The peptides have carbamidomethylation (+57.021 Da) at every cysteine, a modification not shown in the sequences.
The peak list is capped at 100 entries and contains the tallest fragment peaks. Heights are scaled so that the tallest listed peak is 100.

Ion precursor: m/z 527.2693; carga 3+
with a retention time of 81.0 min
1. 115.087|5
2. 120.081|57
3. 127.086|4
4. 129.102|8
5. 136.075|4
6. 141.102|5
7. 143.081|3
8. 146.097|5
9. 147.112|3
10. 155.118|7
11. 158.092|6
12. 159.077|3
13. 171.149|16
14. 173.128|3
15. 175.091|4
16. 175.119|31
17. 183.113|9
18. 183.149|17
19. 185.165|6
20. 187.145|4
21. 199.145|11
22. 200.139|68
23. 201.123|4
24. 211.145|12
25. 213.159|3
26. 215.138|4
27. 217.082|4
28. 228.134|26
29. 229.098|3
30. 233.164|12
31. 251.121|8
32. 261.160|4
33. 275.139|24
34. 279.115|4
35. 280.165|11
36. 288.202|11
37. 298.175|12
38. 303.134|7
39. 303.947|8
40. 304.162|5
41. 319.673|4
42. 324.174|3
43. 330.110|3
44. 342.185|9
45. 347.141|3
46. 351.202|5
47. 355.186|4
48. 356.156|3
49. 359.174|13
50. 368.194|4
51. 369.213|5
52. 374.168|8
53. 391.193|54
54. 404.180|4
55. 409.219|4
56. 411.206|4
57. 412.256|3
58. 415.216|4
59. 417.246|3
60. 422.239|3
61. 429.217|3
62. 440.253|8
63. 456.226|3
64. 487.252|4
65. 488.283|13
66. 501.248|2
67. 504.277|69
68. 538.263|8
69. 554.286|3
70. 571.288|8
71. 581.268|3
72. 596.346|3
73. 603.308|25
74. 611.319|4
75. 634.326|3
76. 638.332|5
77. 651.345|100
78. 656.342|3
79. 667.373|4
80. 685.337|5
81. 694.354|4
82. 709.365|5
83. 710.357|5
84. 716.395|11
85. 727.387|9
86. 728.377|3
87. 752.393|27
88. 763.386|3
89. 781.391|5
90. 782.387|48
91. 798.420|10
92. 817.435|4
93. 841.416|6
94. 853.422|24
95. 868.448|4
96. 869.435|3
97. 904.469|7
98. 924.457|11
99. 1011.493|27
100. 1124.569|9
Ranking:
- NIMPLSAAMFLSER (confidence 0.99)
Elemental formula: C69H114N18O20S2; Error: -2.4 ppm; Share of listed intensity explained: 69%; Bonds covered: 12 of 13; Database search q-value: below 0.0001; Neutral mass: 1578.786 Da; Order not shown by the fragments: N1-I2
What each peak is: 115.09 internal AA-28, 120.08 immonium F, 143.08 internal AA, 158.09 y1-17, 159.08 internal SA, 173.13 internal LS-28, 175.12 y1, 183.11 internal LS-18, 183.15 internal PL-28, 200.14 a2, 201.12 internal LS, 211.15 internal PL, 217.08 internal SE, 228.13 b2, 233.16 internal FL-28, 251.12 internal MF-28, 261.16 internal FL, 279.12 internal MF, 280.17 internal PLS-18, 298.18 internal PLS, 304.16 y2, 342.19 internal IMP, 359.17 b3, 369.21 internal PLSA, 374.17 y3-17, 391.19 y3, 429.22 internal MPLS, 456.23 b4, 487.25 y4-17, 504.28 y4, 571.29 internal PLSAAM, 611.32 y11^2, 634.33 y5-17, 638.33 b6-18, 651.35 y5, 656.34 b6, 709.37 b7-18, 710.36 b7-17, 727.39 b7, 781.39 b8-17, 782.39 y6, 798.42 b8, 853.42 y7, 924.46 y8, 1011.49 y9, 1124.57 y10
Another precursor seems to contribute: VVESMQSTLDAEIR, charge 3, m/z 526.60; its peaks: 199.15 b2, 288.20 y2, 415.22 b4, 417.25 y3, 488.28 y4, 603.31 y5, 716.40 y6, 817.44 y7, 904.47 y8

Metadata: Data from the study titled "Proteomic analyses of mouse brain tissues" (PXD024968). Sample: Mus musculus. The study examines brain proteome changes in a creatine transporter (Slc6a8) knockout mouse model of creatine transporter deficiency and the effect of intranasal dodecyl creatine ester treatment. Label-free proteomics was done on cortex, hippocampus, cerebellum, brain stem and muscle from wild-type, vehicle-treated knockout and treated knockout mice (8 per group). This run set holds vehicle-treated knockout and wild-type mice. The proteins were cleaved with trypsin. How were the spectra acquired? On Q Exactive HF, using HCD.